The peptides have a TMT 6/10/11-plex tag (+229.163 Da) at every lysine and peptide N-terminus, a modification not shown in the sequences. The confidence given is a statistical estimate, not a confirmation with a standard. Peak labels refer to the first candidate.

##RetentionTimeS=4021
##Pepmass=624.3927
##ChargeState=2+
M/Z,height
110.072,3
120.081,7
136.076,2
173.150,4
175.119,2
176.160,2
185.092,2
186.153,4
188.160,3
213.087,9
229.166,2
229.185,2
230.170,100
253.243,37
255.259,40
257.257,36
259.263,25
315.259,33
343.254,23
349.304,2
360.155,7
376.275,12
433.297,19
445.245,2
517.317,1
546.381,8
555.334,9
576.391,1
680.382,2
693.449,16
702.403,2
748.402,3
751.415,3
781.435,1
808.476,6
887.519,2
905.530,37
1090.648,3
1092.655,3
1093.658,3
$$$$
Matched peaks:
m/z 230.17: intact tag
m/z 905.53: y6
m/z 315.26: a1
m/z 343.25: b1
m/z 433.30: y2
m/z 693.45: y4
m/z 376.28: y1
m/z 555.33: b3
m/z 546.38: y3
m/z 120.08: Imm-F
m/z 360.16: internal PDF
m/z 808.48: y5
m/z 702.40: b4
m/z 887.52: y6-H2O
Putative peptide: IPDFLGK (prob. 0.98)
Formula: C54[13C]8H100N10[15N]2O14 | Monoisotopic mass: 1246.7691 Da | Matched intensity: 59% | Bond coverage: 6 of 6 | Neutral mass: 1246.771 Da | Residues whose order the peaks leave open: none

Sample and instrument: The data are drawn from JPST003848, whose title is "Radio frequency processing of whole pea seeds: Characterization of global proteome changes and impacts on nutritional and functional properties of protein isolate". Species sampled: Lathyrus oleraceus subsp. oleraceus. Recorded for this sample: material: seed protein isolate. Digestion protease: trypsin. Acquisition was done on Q Exactive.